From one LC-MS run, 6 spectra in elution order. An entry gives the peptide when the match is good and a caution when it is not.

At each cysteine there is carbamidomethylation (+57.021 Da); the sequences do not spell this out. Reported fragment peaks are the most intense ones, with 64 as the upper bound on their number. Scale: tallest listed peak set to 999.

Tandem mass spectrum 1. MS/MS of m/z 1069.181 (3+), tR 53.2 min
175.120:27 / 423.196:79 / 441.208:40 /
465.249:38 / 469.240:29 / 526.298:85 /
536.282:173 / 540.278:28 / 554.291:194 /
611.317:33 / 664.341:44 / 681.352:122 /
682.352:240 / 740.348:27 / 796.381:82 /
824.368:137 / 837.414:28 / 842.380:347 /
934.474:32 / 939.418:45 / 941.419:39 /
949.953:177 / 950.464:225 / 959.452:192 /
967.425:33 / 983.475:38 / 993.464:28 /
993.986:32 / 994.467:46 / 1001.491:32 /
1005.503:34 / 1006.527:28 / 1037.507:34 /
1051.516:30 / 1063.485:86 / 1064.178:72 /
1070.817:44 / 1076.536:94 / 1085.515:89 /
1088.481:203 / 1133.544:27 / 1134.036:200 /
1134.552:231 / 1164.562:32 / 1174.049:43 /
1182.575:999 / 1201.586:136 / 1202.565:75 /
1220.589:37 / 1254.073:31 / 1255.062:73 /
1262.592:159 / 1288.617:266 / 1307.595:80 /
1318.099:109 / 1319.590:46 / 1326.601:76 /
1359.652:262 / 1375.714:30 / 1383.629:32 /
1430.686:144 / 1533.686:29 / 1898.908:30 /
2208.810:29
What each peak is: y16 1898.908 | y16++ 949.953 | y17++ +S 993.464 | y19++ +PS 1085.515 | y20++ +P 1134.036 | y21++ +P 1182.575 | y22++ +C 1262.592 | y23++ +Q 1326.601 | b6 441.208 | b7 +L 554.291 | b8 +Q 682.352 | b9 +C 842.380 | b10 +P 939.418 | b12 +PP 1133.544 | b13 +S 1220.589 | b14 +S 1307.595 | b16 +PE 1533.686 | y21-NH3++ 1174.049 | y22-NH3++ 1254.073 | y23-NH3++ 1318.099 | b6-H2O 423.196 | b7-H2O 536.282 | b8-H2O 664.341 | b9-H2O 824.368 | b13-H2O 1202.565 | b21-NH3++ 993.986 | a7 526.298 | p-NH3+++ 1063.485
Leading candidate: AGGGPTLQCPPPSSPEKAASLEYDYETIRN - 0.90
Modifications: only the fixed ones
Protein match: Membrane-bound acylglycerophosphatidylinositol O-acyltransferase MBOAT7 (MBOAT7, Q96N66)
Protein positions: 272-301
Order not shown by the fragments: A1-T6, P15-E16, K17-N30

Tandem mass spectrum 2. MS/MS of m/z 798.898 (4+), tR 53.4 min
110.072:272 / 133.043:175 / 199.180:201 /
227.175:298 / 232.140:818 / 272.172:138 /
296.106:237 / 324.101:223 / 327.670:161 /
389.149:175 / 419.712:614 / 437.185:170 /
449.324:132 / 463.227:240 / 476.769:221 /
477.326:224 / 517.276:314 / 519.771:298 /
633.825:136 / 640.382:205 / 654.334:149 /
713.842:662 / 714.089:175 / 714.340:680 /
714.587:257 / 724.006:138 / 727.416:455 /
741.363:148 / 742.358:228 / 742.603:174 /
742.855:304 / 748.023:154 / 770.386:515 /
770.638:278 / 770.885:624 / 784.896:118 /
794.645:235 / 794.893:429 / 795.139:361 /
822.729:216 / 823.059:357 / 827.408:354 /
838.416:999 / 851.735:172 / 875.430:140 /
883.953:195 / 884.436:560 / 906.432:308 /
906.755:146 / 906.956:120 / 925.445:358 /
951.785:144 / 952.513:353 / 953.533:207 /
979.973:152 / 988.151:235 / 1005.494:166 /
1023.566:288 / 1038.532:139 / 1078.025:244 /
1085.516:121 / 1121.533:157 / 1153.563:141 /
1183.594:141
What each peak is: y10 1038.532 | y10++ 519.771 | y12++ +DL 633.825 | y14++ +CL 770.386 | y16++ +N(+0.98)I 884.436 | y18++ +KN 1005.494 | y19++ +C 1085.516 | y19+++ 724.006 | y22+++ +PQA 822.729 | y23+++ +S 851.735 | y25+++ +HY 951.785 | y25++++ 714.089 | y26++++ +L 742.358 | y27++++ +L 770.638 | b2 +LL 227.175 | b4 +LH 477.326 | b5 +Y 640.382 | b6 +S 727.416 | b8 +PQ 952.513 | b8++ 476.769 | b9 +A 1023.566 | b10 +C 1183.594 | b13++ +KNN(+0.98) 770.885 | b18++ 1078.025 | b19++ +S 1121.533 | y16-H2O++ 875.430 | a2 199.180 | a4 449.324 | p-NH3++++ 794.645 | N(+0.98)IC internal 389.149 | imm(H) 110.072 | imm(C(cam)) 133.043 | y26++++ isotope 742.603 | y26++++ 2nd isotope 742.855 | p-NH3++++ isotope 794.893 | p-NH3++++ 2nd isotope 795.139 | y22+++ isotope 823.059
Leading candidate: LLLHYSPQACKNN(+0.98)ICLDLSPSHGLDGRL - 0.55; alternatively LLLHYSPQACKN(+0.98)NICLDLSPSHGLDGRL - 0.30
Protein match: Neurobeachin-like protein 2 (NBEAL2, Q6ZNJ1)
Protein positions: 845-872

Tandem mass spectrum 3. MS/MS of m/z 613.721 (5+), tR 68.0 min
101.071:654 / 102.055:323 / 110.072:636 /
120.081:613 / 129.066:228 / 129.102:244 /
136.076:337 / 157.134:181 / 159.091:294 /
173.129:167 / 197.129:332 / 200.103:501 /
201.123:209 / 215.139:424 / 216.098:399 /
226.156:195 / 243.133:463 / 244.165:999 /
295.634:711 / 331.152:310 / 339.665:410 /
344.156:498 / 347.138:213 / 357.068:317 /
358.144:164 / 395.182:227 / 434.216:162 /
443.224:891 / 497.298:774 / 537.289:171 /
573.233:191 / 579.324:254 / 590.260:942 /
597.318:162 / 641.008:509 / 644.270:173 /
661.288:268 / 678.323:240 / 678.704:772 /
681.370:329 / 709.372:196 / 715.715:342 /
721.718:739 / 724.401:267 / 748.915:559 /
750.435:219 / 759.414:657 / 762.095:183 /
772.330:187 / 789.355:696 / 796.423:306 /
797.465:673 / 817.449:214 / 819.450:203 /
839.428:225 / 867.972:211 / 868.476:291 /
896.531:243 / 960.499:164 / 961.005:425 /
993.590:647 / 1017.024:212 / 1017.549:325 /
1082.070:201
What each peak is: y2 +PK 244.165 | y7 797.465 | y8 +V 896.531 | y9 +P 993.590 | y9++ 497.298 | y13++ 748.915 | y14++ +H 817.449 | y15++ +T 867.972 | y16++ +W 961.005 | y16+++ 641.008 | y17++ +L 1017.549 | y17+++ 678.704 | y18++ +E 1082.070 | y18+++ 721.718 | y19+++ +I 759.414 | b2 +TN 216.098 | b3 +Q 344.156 | b4 +V 443.224 | b5 +M(+15.99) 590.260 | b7 +AQ 789.355 | y1-H2O 129.102 | y2-H2O 226.156 | b5-NH3 573.233 | b6-NH3 644.270 | b7-NH3 772.330 | PV internal 197.129 | AQ internal 200.103 | IE-CO internal 215.139 | IE internal 243.133 | M(+15.99)AQ internal 347.138 | imm(Q) 101.071 | imm(E) 102.055 | imm(H) 110.072 | imm(F) 120.081 | imm(Y) 136.076 | imm(W) 159.091 | y15++ isotope 868.476
Leading candidate: TNQVM(+15.99)AQIELWTHPDKYPVGVHFLPK - 0.99
Modifications: oxidation on M5
Protein match: Adenosylhomocysteinase (AHCY, P23526)
Protein positions: 363-388
Order not shown by the fragments: T1-N2, A6-Q7, P14-Y17, G20-L24, P25-K26

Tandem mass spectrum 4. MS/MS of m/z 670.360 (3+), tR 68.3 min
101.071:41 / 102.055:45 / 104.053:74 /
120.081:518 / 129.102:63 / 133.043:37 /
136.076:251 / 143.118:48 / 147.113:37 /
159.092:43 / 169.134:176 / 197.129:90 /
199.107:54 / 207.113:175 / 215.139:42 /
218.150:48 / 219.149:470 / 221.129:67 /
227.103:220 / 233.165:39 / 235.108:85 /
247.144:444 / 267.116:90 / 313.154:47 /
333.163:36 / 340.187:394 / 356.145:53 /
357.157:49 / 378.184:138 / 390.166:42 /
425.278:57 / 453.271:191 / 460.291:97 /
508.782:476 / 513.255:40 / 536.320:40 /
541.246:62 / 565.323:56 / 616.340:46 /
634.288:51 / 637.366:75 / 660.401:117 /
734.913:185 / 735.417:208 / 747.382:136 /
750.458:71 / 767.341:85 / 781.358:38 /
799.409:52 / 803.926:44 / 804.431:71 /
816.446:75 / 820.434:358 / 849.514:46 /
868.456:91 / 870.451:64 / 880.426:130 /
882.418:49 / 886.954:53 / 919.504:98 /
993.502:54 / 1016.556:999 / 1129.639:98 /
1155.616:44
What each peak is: y4 460.291 | y6 +SL 660.401 | y7 +C 820.434 | y8 +V 919.504 | y9 +P 1016.556 | y9++ 508.782 | y10 +L 1129.639 | y10++ 565.323 | y13++ +PEL 734.913 | y14++ +Y 816.446 | b2 +VF 247.144 | b3 +M 378.184 | b4 +Y 541.246 | b6 +PE 767.341 | b7 +L 880.426 | b8 +L 993.502 | a2 219.149 | a4 513.255 | PV-CO internal 169.134 | PV internal 197.129 | PE-CO internal 199.107 | PE internal 227.103 | PEL internal 340.187 | PVC internal 357.157 | YPE internal 390.166 | PELL internal 453.271 | imm(E) 102.055 | imm(M) 104.053 | imm(F) 120.081 | imm(C(cam)) 133.043 | imm(Y) 136.076 | y13++ isotope 735.417
Leading candidate: VFMYPELLPVCSLKAKN - 0.99
Modifications: only the fixed ones
Order not shown by the fragments: V1-F2, P5-E6, S12-L13, K14-N17

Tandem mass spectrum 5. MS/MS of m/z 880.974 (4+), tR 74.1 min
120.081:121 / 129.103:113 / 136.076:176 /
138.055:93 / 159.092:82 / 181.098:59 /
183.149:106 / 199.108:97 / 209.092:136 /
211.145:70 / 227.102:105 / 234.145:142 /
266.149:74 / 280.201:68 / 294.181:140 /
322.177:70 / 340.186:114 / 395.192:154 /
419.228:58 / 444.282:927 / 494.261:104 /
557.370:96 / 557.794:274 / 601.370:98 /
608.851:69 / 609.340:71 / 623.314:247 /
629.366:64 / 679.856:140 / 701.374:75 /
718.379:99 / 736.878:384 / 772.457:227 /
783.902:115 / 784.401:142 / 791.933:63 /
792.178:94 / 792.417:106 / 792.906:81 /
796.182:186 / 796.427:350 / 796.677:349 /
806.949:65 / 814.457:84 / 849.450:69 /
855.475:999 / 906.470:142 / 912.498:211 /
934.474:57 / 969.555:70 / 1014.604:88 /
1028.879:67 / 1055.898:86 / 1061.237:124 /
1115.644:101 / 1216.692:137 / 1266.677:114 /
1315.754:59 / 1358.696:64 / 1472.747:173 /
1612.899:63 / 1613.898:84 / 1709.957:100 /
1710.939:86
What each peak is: y5 557.370 | y9 1014.604 | y10 +T 1115.644 | y11 +T 1216.692 | y11++ 608.851 | y12 +V 1315.754 | y15 +PAE 1612.899 | y15++ 806.949 | y16 +P 1709.957 | y16++ 855.475 | y17++ +N 912.498 | y27+++ 1028.879 | y28+++ +P 1061.237 | b2 +EP 227.102 | b3 +L 340.186 | b13++ 792.906 | b14++ +L 849.450 | b15++ +N 906.470 | b2-H2O 209.092 | b3-H2O 322.177 | b4-H2O 419.228 | b6-H2O 629.366 | b12-H2O++ 718.379 | b13-H2O++ 783.902 | b13-NH3++ 784.401 | a2 199.108 | PPA internal 266.149 | PPAE internal 395.192 | imm(W) 159.092 | y15 isotope 1613.898
Leading candidate: EPLPPIQQHIWNMLNPPAEVTTKSQ(+0.98)IPLSKI - 0.90
Modifications: deamidation on Q25
Protein match: X-ray repair cross-complementing protein 5 (XRCC5, P13010)
Protein positions: 503-533
Order not shown by the fragments: E1-P2, P5-M13, P17-E19, K23-I26, P27-I31

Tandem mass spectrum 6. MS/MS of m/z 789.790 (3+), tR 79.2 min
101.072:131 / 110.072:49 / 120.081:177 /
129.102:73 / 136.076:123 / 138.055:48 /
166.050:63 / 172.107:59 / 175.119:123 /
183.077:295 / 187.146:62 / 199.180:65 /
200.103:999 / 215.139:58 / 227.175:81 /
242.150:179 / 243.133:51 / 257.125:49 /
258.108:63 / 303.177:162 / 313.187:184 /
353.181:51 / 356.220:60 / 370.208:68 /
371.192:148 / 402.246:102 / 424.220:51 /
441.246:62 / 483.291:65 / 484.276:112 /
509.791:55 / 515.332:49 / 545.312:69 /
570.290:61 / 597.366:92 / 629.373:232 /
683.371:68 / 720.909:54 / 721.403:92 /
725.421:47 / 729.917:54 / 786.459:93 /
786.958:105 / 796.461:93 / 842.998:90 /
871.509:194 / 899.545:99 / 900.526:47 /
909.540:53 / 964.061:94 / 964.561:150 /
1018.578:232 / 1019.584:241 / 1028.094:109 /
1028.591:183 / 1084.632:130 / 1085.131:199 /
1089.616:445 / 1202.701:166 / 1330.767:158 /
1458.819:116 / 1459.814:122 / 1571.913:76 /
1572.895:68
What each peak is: y5 629.373 | y7 +KN 871.509 | y8 +F 1018.578 | y8++ 509.791 | y9 +A 1089.616 | y9++ 545.312 | y10 +I 1202.701 | y11 +Q 1330.767 | y12 +Q 1458.819 | y12++ 729.917 | y13 +L 1571.913 | y13++ 786.459 | y14++ +L 842.998 | y15++ +L 899.545 | y16++ +E 964.061 | y17++ +Q 1028.094 | y18++ +L 1084.632 | b2 +AQ 200.103 | b3 +L 313.187 | b4 +Q 441.246 | b5 +E 570.290 | b6 +L 683.371 | b7 +L 796.461 | b8 +L 909.540 | y12-NH3++ 721.403 | b2-NH3 183.077 | b4-NH3 424.220 | b9-H2O 1019.584 | a2 172.107 | LL-CO internal 199.180 | EL-CO internal 215.139 | LL internal 227.175 | QL internal 242.150 | EL internal 243.133 | QQ internal 257.125 | QE internal 258.108 | LQE-H2O internal 353.181 | ELL internal 356.220 | QLQ internal 370.208 | LQE internal 371.192 | LLQQ internal 483.291 | LQEL internal 484.276 | imm(Q) 101.072 | imm(F) 120.081 | y13++ isotope 786.958 | y16++ isotope 964.561 | y17++ isotope 1028.591 | y18++ isotope 1085.131 | y12 isotope 1459.814
Leading candidate: AQLQELLLQQIAFKNLVQRN - 0.99
Modifications: none
Protein match: Transcription factor Dp-2 (TFDP2, Q14188)
Protein positions: 236-255
Order not shown by the fragments: A1-Q2, K14-N15, L16-N20

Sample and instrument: The sample was sourced from Homo sapiens. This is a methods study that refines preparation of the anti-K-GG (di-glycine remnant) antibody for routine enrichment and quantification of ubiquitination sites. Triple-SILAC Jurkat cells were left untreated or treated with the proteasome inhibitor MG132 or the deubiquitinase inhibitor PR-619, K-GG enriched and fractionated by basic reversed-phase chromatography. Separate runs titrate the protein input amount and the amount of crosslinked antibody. Sample details: strain: Jurkat; extract: K-GG peptide immunoprecipitation; method: SILAC triple labelling (light/medium/heavy), basic reversed-phase fractionation; fraction: basic reversed-phase fraction 1. Fragmentation: HCD.